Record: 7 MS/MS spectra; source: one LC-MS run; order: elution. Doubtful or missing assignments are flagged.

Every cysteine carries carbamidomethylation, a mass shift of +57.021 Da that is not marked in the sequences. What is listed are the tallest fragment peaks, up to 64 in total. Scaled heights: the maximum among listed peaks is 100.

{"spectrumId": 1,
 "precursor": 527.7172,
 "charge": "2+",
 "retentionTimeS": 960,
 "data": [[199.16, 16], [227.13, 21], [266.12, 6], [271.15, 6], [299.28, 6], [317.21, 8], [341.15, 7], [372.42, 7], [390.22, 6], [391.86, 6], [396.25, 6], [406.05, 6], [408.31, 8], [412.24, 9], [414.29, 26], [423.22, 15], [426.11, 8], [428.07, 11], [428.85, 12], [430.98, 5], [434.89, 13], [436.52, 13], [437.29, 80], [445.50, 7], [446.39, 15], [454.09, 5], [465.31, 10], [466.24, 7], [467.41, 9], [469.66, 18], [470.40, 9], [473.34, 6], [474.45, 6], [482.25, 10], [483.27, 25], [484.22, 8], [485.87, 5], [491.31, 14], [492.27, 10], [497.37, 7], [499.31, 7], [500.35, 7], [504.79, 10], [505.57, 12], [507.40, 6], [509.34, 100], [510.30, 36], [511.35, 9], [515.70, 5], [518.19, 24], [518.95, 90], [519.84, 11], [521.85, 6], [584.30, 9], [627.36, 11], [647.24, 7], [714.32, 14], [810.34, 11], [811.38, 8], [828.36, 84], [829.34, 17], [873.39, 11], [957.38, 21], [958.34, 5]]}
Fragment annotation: 627.36 (y4) | 714.32 (y5 +S) | 828.36 (y6 +N) | 957.38 (y7 +E) | 227.13 (b2 +PE) | 341.15 (b3 +N) | 584.30 (b5 +SR) | 873.39 (b7 +CE) | 437.29 (b7(2+)) | 810.34 (y6-H2O) | 199.16 (a2) | 518.95 (parent-H2O(2+)) | 829.34 (y6+i) | 958.34 (y7+i)
Candidate: PENSRCEY, secure
Bond coverage: 6 of 7
Protein's organism: Homo sapiens
Neutral mass: 1053.420 Da

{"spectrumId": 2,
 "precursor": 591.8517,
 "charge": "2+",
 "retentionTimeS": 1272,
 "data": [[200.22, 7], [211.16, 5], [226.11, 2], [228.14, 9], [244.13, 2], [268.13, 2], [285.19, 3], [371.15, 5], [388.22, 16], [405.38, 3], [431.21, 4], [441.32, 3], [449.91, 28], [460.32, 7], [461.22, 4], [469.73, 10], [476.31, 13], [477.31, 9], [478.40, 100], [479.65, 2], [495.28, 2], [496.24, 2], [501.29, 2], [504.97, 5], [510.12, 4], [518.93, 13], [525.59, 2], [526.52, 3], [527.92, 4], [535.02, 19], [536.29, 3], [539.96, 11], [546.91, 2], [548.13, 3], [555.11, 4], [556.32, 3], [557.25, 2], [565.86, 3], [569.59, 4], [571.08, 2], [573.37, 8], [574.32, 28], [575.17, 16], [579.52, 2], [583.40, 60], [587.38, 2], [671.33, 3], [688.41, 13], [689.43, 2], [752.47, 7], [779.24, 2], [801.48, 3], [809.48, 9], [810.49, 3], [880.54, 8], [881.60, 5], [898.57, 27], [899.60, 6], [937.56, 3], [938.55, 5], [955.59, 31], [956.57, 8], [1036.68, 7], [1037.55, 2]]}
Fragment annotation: 431.21 (y4) | 587.38 (y5 +R) | 688.41 (y6 +T) | 801.48 (y7 +I) | 898.57 (y8 +P) | 449.91 (y8(2+)) | 955.59 (y9 +G) | 478.40 (y9(2+)) | 535.02 (y10(2+) +L) | 228.14 (b2 +NL) | 495.28 (b5 +GPI) | 752.47 (b7 +TR) | 1036.68 (b10 +KGV) | 518.93 (b10(2+)) | 671.33 (y6-NH3) | 938.55 (y9-NH3) | 211.16 (b2-NH3) | 268.13 (b3-NH3) | 200.22 (a2) | 689.43 (y6+i) | 899.60 (y8+i) | 956.57 (y9+i) | 1037.55 (b10+i)
Candidate: NLGPITRKGVQ, secure
Bond coverage: 8 of 10
Protein's organism: Homo sapiens
Neutral mass: 1181.689 Da

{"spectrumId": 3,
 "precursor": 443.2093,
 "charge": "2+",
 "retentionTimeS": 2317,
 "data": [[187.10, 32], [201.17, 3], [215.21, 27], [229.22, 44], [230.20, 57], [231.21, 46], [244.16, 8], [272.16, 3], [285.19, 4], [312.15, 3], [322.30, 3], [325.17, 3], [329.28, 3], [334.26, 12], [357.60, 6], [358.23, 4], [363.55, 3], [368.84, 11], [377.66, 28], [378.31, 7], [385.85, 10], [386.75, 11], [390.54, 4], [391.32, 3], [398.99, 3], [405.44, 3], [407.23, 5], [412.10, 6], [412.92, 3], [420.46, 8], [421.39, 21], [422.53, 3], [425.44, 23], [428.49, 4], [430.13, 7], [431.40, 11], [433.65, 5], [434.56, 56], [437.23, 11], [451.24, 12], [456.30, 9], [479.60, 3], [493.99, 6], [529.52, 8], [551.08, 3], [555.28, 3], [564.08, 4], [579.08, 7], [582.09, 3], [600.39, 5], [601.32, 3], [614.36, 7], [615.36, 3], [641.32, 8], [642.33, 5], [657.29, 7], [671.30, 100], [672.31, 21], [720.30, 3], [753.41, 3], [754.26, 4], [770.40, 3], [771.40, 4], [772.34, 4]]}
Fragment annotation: 322.30 (y2 +RF) | 451.24 (y3 +E) | 614.36 (y4 +Y) | 671.30 (y5 +G) | 770.40 (y6 +V) | 385.85 (y6(2+)) | 215.21 (b2 +DV) | 272.16 (b3 +G) | 720.30 (b6 +YER) | 753.41 (y6-NH3) | 187.10 (a2) | 244.16 (a3) | 434.56 (parent-H2O(2+)) | 615.36 (y4+i) | 672.31 (y5+i)
Candidate: DVGYERF, secure
Bond coverage: 6 of 6
Neutral mass: 884.404 Da

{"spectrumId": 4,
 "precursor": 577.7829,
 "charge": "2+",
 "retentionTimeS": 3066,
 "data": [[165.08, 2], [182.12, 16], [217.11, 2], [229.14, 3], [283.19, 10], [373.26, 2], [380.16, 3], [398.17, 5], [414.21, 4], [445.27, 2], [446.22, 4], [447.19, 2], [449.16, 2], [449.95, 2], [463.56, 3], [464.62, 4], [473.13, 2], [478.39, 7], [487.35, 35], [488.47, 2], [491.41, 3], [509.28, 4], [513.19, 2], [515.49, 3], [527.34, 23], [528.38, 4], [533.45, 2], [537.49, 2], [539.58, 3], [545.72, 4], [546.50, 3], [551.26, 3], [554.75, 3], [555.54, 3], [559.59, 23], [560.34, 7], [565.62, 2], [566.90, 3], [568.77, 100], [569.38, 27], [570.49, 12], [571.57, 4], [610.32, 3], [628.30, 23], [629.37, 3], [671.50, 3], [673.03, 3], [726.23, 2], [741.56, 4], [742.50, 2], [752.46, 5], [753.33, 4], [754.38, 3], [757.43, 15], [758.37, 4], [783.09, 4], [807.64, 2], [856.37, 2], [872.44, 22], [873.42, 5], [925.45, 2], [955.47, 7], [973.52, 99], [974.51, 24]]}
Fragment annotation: 182.12 (y1 +Y) | 283.19 (y2 +T) | 398.17 (y3 +D) | 628.30 (y5 +TE) | 856.37 (y7 +N[+0.9840]L) | 414.21 (b4) | 527.34 (b5 +L) | 757.43 (b7 +TE) | 872.44 (b8 +D) | 973.52 (b9 +T) | 487.35 (b9(2+)) | 380.16 (y3-H2O) | 955.47 (b9-H2O) | 568.77 (parent-H2O(2+)) | 528.38 (b5+i) | 629.37 (y5+i) | 758.37 (b7+i) | 873.42 (b8+i) | 974.51 (b9+i)
Candidate: KGLN[+0.9840]LTEDTY, secure
Bond coverage: 6 of 9
Protein's organism: Homo sapiens
Neutral mass: 1153.551 Da

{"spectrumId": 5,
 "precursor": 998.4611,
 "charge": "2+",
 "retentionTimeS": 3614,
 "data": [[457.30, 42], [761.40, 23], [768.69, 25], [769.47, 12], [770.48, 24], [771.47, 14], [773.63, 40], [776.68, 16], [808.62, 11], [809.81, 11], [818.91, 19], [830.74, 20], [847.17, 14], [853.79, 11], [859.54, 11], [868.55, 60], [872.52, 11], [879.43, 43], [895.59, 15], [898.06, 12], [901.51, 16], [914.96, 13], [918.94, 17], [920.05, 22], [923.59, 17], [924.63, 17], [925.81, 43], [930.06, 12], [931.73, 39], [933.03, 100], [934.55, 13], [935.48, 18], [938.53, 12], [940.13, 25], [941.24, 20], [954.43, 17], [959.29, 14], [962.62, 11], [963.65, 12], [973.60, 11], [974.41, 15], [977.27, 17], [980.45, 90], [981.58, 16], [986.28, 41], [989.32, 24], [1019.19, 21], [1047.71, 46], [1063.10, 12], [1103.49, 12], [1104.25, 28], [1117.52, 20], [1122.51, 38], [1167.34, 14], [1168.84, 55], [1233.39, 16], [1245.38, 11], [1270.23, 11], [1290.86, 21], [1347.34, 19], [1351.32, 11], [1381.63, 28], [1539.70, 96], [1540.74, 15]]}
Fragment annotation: 457.30 (y4) | 1117.52 (y11) | 879.43 (b7) | 1122.51 (b9 +GW) | 1381.63 (b12 +SGD) | 1539.70 (b14 +SA) | 818.91 (b15(2+) +P) | 868.55 (b16(2+) +V) | 933.03 (b17(2+) +E) | 1540.74 (b14+i)
Candidate: RLHDNQN[+0.9840]GWSGDSAPVEL, favoured; else RLHDN[+0.9840]QNGWSGDSAPVEL, outside chance
Protein's organism: Homo sapiens
Neutral mass: 1994.908 Da

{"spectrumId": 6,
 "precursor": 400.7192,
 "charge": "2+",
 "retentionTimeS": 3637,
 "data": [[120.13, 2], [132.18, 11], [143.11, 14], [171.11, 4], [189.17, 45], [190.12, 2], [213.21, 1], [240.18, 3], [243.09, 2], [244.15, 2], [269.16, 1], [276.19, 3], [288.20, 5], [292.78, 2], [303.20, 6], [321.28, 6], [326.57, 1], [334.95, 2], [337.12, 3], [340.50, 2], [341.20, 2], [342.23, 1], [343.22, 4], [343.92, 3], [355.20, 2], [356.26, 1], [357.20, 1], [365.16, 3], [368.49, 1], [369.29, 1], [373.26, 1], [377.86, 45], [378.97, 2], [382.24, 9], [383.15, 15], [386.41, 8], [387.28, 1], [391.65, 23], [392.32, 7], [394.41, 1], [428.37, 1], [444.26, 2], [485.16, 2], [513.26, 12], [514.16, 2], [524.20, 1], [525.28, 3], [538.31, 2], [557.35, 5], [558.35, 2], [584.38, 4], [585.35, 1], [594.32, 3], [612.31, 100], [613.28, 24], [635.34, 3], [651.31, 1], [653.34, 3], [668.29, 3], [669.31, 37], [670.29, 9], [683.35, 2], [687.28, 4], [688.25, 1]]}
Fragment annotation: 132.18 (y1 +L) | 189.17 (y2 +G) | 288.20 (y3 +V) | 653.34 (y6 +DHL) | 513.26 (b4) | 612.31 (b5 +V) | 669.31 (b6 +G) | 171.11 (y2-H2O) | 635.34 (y6-H2O) | 382.24 (b3-H2O) | 383.15 (b3-NH3) | 594.32 (b5-H2O) | 584.38 (a5) | 391.65 (parent-H2O(2+)) | 514.16 (b4+i) | 613.28 (b5+i) | 670.29 (b6+i)
Candidate: FDHLVGL, secure
Bond coverage: 4 of 6
Protein's organism: Homo sapiens
Neutral mass: 799.424 Da

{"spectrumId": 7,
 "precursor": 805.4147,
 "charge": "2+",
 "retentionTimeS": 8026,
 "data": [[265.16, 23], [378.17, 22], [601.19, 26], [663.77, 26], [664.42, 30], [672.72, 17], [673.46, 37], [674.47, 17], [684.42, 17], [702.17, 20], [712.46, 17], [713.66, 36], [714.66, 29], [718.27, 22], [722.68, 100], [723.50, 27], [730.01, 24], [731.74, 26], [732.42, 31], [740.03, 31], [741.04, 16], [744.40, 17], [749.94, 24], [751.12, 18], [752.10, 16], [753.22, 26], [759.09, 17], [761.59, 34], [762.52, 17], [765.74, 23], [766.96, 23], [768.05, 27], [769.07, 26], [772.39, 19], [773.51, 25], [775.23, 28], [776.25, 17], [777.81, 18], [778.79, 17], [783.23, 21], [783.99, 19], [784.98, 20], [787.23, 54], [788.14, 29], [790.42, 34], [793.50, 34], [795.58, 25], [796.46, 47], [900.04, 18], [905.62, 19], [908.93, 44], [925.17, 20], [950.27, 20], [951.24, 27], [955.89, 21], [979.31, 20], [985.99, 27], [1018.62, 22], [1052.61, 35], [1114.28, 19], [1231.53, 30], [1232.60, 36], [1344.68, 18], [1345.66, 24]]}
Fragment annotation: none
Candidate: unknown
Neutral mass: 1608.815 Da

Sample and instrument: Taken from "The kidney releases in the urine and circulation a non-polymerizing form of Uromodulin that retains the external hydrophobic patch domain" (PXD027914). Species: Homo sapiens. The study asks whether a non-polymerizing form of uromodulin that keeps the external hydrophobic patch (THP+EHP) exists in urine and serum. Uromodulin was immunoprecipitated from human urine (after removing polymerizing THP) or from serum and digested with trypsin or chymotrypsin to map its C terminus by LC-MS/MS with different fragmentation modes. Sample details: method: Orbitrap Fusion Lumos, chymotrypsin digest, CID. Proteolysis: chymotrypsin. Peptide fragmentation: CID. Low-resolution MS/MS; allow 0.5 m/z on fragment masses.